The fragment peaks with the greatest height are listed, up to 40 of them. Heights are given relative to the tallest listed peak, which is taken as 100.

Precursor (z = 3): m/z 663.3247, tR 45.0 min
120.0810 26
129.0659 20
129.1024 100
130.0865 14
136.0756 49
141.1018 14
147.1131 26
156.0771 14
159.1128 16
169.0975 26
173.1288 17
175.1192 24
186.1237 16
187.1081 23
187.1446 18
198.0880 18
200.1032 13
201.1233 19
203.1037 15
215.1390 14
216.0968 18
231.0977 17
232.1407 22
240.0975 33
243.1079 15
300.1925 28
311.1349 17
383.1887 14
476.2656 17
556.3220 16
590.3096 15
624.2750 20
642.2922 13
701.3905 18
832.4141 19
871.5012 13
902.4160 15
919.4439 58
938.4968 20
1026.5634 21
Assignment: EQAQNAVNTLSNQNLMGR (90%)
PTMs: none; Elemental formula: C79H134N28O30S; Mass error: -0.9 ppm; Bond coverage: 7 of 17; Order not shown by the fragments: E1-A6, V7-L10, N12-Q13, L15-M16
What each peak is: y8 at 919.44; b2-18 at 240.10; y1 at 175.12; y2 at 232.14; b6-18 at 624.28; y7 at 832.41; y4 at 476.27; b3-18 at 311.13; y5 at 590.31; y8-17 at 902.42; b6 at 642.29

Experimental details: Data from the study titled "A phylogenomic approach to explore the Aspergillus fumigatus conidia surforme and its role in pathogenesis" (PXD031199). Sample conditions: material: conidial surface peptides (trypsin shaving); medium: potato dextrose agar. The peptides come from proteins digested with trypsin. The instrument in this experiment was Q Exactive HF.